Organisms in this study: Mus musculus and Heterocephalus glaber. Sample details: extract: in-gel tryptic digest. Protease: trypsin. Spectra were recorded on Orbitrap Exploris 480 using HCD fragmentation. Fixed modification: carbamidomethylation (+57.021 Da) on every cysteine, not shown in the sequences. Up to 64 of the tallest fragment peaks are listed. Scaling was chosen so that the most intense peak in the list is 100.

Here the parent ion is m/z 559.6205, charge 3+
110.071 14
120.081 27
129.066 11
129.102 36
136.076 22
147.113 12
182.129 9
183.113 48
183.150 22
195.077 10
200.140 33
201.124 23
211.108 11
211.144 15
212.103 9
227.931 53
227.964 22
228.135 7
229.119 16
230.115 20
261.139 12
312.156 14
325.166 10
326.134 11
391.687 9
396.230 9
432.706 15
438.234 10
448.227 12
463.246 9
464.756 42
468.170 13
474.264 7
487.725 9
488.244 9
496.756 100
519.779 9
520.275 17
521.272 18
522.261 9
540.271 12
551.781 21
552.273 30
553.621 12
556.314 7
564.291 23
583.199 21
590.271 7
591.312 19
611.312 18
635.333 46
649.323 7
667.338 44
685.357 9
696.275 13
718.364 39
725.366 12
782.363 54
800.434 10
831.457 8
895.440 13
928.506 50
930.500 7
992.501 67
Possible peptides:
  QVDLTQPLM[+15.9949]ATCRK (confident)
Mods: oxidation on M9
Chemical formula: C69H121N21O23S2
Bond coverage: 9 of 13
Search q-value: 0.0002
What each peak is: {"129.102": "y1-H2O", "147.113": "y1", "183.150": "int PL-CO", "200.140": "a2", "201.124": "int DL-CO", "211.108": "b2-NH3", "211.144": "int PL", "212.103": "int TQ-H2O", "228.135": "b2", "229.119": "int DL", "230.115": "int TQ", "326.134": "b3-NH3", "391.687": "y6^2+", "438.234": "b4-H2O", "448.227": "y7^2+", "463.246": "y3", "464.756": "y8-CH4SO^2+", "488.244": "y8-NH3^2+", "496.756": "y8^2+", "540.271": "b5-NH3", "551.781": "y9-H2O^2+", "552.273": "y9-NH3^2+", "553.621": "prec-H2O^3+", "564.291": "y4", "611.312": "y10^2+", "635.333": "y5", "667.338": "b6-H2O", "685.357": "b6", "718.364": "y6-CH4SO", "725.366": "y12^2+", "782.363": "y6", "831.457": "y7-CH4SO", "895.440": "y7", "928.506": "y8-CH4SO", "992.501": "y8"}